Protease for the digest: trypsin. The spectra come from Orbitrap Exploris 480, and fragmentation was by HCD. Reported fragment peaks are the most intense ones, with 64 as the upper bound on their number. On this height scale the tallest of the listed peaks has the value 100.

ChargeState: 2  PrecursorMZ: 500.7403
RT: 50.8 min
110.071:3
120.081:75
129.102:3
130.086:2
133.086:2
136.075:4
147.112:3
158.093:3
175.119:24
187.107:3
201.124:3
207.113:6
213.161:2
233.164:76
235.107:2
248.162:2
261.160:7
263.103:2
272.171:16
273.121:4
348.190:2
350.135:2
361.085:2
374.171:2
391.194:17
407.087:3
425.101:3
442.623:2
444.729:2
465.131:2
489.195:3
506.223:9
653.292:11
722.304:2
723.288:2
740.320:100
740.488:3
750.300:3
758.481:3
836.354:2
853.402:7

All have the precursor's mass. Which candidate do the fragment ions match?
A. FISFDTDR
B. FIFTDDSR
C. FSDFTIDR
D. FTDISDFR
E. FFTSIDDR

The answer is A, FISFDTDR. Matched b and y ions: 8 for A, 4 for B, 4 for C, 2 for D and 2 for E.

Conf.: almost certain
Interpreted peaks: 175.119 y1, 391.194 y3, 506.223 y4, 653.292 y5, 740.320 y6, 853.402 y7, 261.160 b2, 348.190 b3, 158.093 y1-NH3, 273.121 y2-NH3, 374.171 y3-NH3, 489.195 y4-NH3, 722.304 y6-H2O, 723.288 y6-NH3, 233.164 a2, 201.124 IS internal, 207.113 SF-CO internal, 235.107 SF internal, 263.103 FD internal, 350.135 SFD internal, 120.081 imm F